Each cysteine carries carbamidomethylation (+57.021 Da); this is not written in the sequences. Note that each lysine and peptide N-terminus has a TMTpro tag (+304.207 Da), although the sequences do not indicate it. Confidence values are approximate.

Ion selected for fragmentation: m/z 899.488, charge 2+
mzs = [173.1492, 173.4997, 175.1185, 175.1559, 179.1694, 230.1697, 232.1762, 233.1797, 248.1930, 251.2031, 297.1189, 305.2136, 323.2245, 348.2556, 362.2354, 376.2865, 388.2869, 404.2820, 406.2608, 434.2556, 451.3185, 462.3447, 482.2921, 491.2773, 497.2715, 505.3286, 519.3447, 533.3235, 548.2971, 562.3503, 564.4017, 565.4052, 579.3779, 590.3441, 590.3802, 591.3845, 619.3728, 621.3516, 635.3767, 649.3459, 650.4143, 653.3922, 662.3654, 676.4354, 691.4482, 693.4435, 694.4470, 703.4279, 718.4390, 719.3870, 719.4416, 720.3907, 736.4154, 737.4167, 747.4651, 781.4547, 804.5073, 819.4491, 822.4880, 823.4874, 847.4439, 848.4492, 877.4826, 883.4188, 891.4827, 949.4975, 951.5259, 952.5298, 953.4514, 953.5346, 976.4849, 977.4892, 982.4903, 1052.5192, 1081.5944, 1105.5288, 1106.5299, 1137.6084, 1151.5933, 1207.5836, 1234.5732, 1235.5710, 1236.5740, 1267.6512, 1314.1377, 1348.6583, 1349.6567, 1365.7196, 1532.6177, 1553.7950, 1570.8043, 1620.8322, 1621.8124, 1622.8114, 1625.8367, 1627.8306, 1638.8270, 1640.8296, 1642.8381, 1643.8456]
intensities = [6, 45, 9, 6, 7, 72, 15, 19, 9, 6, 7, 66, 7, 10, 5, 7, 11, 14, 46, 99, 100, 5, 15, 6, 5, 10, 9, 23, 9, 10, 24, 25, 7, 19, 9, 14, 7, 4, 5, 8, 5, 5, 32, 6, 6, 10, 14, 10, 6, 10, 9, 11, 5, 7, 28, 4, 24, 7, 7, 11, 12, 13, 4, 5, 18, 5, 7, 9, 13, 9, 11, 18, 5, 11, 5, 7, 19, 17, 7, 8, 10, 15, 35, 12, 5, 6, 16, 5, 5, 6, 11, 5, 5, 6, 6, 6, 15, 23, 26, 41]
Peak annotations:
451.3185	y1
434.2556	b1
305.2136	tag ion
406.2608	a1
662.3654	b3
564.4017	y2
533.3235	b2
1235.5710	b8 isotope
847.4439	b5
976.4849	b6
1234.5732	b8
719.3870	b4
505.3286	a2
693.4435	y3
953.5346	y5 2nd isotope
952.5298	y5 isotope
951.5259	y5
819.4491	a5
1105.5288	b7
822.4880	y4
Candidates, best first: {"EVEGQEEELK": "near certain, 99%"}
Mods: only the fixed ones
Intensity explained: 35%
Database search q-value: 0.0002
Measured neutral mass: 1796.961 Da
Order taken from the database: none
Looks chimeric with: MEESTAVPAQK (2+, m/z 900.00): y2 579.3779, y3 650.4143, y4 747.4651, b6 953.4514, b7 1052.5192

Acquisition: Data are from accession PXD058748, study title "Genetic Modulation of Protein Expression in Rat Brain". Biological source: Rattus norvegicus. Experimental condition: material: whole brain. The proteins had been digested by trypsin. How were the spectra acquired? On Orbitrap Fusion, using HCD.